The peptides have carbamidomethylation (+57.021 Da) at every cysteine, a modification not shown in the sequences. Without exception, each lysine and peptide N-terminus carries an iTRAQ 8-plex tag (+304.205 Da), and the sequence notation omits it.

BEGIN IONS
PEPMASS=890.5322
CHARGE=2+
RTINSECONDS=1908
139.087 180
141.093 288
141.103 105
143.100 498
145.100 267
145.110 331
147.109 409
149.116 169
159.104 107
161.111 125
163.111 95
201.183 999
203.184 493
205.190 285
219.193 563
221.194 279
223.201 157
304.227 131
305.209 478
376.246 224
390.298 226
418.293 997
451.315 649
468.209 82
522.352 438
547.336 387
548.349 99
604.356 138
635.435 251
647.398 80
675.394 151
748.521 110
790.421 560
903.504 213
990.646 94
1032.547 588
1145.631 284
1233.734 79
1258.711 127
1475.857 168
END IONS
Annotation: {"cleaved tag": 305.209, "a1": 390.298, "b1": 418.293, "y1": 451.315, "y2": 522.352, "b2": 547.336, "b3": 604.356, "y3": 635.435, "a4": 647.398, "b4": 675.394, "y4": 748.521, "b5": 790.421, "b6": 903.504, "y6": 990.646, "b7": 1032.547, "b8": 1145.631, "y9": 1233.734, "b9": 1258.711}
Candidate: IEGADLEIIAK
ID confidence: very high
Close rivals: none found
Formula: C66[13C]14H138N18[15N]2O24
Theoretical neutral mass: 1779.0603 Da
Share of listed intensity explained: 49%
Bond coverage: 10 of 10
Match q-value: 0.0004
Protein match: NADH-dependent glutamate synthase large subunit (gltB, B0JQB9)
Position in protein: 764-774
Species: Microcystis aeruginosa
Precursor neutral mass: 1779.050 Da

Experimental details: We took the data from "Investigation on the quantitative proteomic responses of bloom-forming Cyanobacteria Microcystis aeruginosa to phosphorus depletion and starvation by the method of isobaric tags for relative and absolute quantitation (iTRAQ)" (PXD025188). The sample was sourced from Microcystis aeruginosa. Sample details: strain: FACHB-905; material: cells; medium: BG-11 with varied phosphorus; time: 7 days; mixed conditions: phosphorus 5.4 mg/L (2 replicates), 0.054 mg/L (3 replicates), 0 mg/L (3 replicates); fraction: SCX fraction 5. Proteins were subjected to digestion with trypsin. MS/MS on Q Exactive HF, fragmentation by HCD.